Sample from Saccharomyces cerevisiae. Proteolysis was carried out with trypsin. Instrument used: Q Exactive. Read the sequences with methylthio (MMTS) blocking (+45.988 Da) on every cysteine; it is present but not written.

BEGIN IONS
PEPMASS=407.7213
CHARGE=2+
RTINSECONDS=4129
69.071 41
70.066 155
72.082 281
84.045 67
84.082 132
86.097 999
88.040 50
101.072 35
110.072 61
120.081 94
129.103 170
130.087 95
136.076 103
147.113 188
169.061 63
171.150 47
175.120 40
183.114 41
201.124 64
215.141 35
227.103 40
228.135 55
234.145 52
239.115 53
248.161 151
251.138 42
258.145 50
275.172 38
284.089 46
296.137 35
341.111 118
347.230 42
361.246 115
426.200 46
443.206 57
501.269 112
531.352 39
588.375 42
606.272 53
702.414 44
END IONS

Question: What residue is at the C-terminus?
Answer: Lysine, symbol K.

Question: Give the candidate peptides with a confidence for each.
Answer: [Gln->pyro-Glu]-QGDGLLTK
P(correct): 0.90
Could also be: n/a

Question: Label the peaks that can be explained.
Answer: {"immonium L/I": 86.097, "y1": 147.113, "y1-18": 129.103, "y2": 248.161, "immonium K-17": 84.082, "b4": 341.111, "y3": 361.246, "y1-17": 130.087, "a1": 84.045, "b2": 169.061, "immonium D": 88.040, "b3": 284.089, "y5": 531.352, "int(LT)": 215.141, "immonium Q": 101.072}

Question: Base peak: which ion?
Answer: Identity of m/z 86.097: immonium L/I - the immonium ion of leucine or isoleucine.